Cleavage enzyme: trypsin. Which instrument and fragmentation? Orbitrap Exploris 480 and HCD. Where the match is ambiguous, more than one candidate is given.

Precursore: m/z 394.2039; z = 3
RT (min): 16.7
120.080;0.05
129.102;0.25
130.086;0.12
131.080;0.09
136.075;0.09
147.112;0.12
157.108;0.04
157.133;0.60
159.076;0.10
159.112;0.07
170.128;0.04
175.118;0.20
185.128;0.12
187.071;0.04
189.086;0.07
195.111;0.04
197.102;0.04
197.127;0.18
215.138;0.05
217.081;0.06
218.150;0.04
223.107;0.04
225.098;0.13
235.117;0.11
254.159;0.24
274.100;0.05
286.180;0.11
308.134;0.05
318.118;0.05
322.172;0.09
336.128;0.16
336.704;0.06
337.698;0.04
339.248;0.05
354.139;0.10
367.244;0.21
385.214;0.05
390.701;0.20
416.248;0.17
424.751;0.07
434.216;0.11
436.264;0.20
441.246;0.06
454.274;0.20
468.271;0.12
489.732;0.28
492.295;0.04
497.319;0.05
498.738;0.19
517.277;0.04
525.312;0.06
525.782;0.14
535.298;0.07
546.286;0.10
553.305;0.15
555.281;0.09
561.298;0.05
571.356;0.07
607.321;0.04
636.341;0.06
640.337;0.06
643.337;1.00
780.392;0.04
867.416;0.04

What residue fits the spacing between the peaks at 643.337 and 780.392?
Observed 137.055, residue mass 137.059, matched to histidine (H).

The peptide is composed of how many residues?
10 residues long.

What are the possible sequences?
ALESHPELER
Reliability: high
Alternatives: none close

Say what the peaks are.
175.118 [y1]; 546.286 [y4]; 643.337 [y5]; 322.172 [y5^2]; 780.392 [y6]; 390.701 [y6^2]; 867.416 [y7]; 434.216 [y7^2]; 498.738 [y8^2]; 555.281 [y9^2]; 185.128 [b2]; 157.108 [y1-18]; 489.732 [y8-18^2]; 157.133 [a2]; 189.086 [int(ES-28)]; 197.102 [int(SH-28)]; 217.081 [int(ES)]; 225.098 [int(SH)]; 235.117 [int(HP)]; 336.128 [int(ESH-18)]; 354.139 [int(ESH)]

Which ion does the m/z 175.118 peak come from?
The identity of the m/z 175.118 peak is y1: the last residue (R), charge 1+.